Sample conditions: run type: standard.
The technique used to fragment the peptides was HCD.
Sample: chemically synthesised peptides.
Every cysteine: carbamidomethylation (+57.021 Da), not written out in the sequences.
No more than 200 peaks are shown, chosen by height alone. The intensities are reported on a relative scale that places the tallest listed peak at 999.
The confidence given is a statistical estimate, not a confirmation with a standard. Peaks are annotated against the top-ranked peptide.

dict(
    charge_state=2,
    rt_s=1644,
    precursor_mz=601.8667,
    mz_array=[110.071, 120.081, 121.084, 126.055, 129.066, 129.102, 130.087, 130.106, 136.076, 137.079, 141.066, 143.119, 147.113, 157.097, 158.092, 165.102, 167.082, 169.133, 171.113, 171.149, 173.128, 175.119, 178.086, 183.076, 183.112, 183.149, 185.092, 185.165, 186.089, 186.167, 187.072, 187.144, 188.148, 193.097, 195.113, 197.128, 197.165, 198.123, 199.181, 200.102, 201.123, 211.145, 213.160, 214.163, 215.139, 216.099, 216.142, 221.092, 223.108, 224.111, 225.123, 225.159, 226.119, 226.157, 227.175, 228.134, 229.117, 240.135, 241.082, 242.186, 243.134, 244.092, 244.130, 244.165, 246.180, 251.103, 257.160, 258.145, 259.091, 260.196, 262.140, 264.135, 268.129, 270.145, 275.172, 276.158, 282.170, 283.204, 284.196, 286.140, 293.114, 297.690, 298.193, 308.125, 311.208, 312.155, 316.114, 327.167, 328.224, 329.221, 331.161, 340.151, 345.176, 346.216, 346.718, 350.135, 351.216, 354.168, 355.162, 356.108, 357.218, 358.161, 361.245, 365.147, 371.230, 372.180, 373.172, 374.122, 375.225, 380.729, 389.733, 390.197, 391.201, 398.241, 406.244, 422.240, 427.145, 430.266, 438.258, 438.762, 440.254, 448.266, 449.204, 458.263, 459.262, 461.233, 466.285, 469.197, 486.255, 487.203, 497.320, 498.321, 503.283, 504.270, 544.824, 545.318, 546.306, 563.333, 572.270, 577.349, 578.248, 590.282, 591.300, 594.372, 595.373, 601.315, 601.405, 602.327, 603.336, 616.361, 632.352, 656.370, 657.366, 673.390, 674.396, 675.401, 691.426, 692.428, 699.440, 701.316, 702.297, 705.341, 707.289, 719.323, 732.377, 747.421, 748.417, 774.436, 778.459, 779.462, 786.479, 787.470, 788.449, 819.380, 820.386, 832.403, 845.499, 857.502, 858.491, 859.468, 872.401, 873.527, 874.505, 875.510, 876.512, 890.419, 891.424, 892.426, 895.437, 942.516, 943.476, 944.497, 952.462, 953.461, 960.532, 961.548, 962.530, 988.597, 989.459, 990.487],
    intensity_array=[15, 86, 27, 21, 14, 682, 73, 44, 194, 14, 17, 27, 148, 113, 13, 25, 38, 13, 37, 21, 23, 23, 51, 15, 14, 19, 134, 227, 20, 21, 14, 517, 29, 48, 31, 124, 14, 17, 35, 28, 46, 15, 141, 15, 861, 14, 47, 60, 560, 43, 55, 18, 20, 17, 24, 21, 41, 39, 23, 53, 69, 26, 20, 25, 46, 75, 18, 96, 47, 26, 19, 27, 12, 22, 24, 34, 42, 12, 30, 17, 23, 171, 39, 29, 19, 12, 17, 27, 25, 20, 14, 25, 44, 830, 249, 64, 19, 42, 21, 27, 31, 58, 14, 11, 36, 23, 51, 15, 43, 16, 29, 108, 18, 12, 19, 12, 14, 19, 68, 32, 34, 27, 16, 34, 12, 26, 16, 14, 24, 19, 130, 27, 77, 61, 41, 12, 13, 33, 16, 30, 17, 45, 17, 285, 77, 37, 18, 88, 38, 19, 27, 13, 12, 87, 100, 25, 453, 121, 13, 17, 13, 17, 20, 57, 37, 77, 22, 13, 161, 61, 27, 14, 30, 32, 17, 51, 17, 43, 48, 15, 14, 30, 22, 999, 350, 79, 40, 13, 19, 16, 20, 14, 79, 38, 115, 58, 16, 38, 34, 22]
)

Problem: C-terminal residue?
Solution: Residue: lysine (K).

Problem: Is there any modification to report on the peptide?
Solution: No, none.

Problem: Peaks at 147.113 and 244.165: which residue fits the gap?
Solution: The gap equals 97.052 and corresponds to proline (P), which has a residue mass of 97.053.

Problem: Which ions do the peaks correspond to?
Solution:
147.11	y1
244.17	y2
497.32	y4
594.37	y5
297.69	y5++
691.43	y6
346.22	y6++
778.46	y7
389.73	y7++
875.51	y8
438.26	y8++
988.60	y9
215.14	b2
328.22	b3
129.10	y1-H2O
130.09	y1-NH3
226.16	y2-H2O
577.35	y5-NH3
674.40	y6-NH3
380.73	y7-H2O++
857.50	y8-H2O
858.49	y8-NH3
197.13	b2-H2O
187.14	a2
157.10	int(PS-CO)
167.08	int(PS-H2O)
183.15	int(IP-CO)
185.09	int(PS)
195.11	int(PP)
199.18	int(LI-CO)
211.15	int(IP)
227.18	int(LI)
351.22	int(PPR)
448.27	int(PPPR)
545.32	int(PPPRP)
632.35	int(PSPPPR)
130.11	y1-H2O iso1
188.15	a2 iso1
216.14	b2 iso1
298.19	y5++ iso1
346.72	y6++ iso1
438.76	y8++ iso1
498.32	y4 iso1
595.37	y5 iso1
675.40	y6-NH3 iso1
692.43	y6 iso1
779.46	y7 iso1
876.51	y8 iso1

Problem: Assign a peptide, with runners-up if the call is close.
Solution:
* TLIPSPPPRPK [very high]
Another precursor seems to contribute: LKSSIGLINEK, 2+, precursor 601.36. Ions: b2 242.19, y2 276.16, y3 390.20, y4 503.28, y6 673.39, b7 699.44, y9 960.53